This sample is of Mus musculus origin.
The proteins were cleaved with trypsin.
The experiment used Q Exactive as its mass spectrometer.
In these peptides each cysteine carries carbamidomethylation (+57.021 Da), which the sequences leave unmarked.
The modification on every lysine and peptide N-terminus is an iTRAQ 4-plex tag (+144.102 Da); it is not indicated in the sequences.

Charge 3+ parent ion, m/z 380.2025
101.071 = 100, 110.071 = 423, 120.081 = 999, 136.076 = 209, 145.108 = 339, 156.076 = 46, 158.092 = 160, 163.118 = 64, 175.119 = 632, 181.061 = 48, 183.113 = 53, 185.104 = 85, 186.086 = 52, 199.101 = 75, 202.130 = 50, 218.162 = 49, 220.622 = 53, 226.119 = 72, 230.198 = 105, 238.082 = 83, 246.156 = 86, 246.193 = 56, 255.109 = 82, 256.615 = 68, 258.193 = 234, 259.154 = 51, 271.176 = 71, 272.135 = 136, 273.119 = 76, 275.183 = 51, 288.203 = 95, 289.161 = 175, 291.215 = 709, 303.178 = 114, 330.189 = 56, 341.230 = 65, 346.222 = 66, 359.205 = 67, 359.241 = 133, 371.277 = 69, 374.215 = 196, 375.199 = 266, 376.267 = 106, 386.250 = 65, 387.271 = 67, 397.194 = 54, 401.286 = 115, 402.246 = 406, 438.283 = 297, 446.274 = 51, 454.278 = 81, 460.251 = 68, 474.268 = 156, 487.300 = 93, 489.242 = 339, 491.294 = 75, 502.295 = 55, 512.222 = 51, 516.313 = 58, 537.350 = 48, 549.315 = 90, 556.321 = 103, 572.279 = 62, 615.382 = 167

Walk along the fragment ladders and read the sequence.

The precursor has m/z 380.2025 and charge 3+, which gives a neutral mass of 1137.586 Da.

From the C-terminus, the y series, with water plus one proton (19.018) as its origin:
y1 175.119: +156.101 = R
y2 289.161: +114.042 = N
y3 402.246: +113.085 = L/I
y4 549.315: +147.069 = F
MH+ minus the last y ion: 589.28 = a stretch of undetermined residues

b ladder, read from the N-terminal end, beginning with a proton (1.007):
b1 202.130: +201.123 = G with the terminal +144.10
b2 303.178: +101.048 = T
b3 374.215: +71.037 = A
b4 489.242: +115.027 = D

Given the precursor mass, the b ion at 489.242 and the y ion at 549.315 break bonds that are 101.04 apart: T

The assignment is GTADTFLNR, and calculation gives its mass as 1137.590 Da. The ladders do not distinguish L from I.

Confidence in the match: 99%
Ions assigned:
imm F 120.081
y1+ 175.119
y3+ 402.246
b4+ 489.242
whole tag 145.108
FLN internal 375.199
b3+ 374.215
y2+ 289.161
y1-NH3+ 158.092
y2-NH3+ 272.135
b2+ 303.178
y4+ 549.315
a3+ 346.222
b5-H2O+ 572.279
a2+ 275.183
b1+ 202.130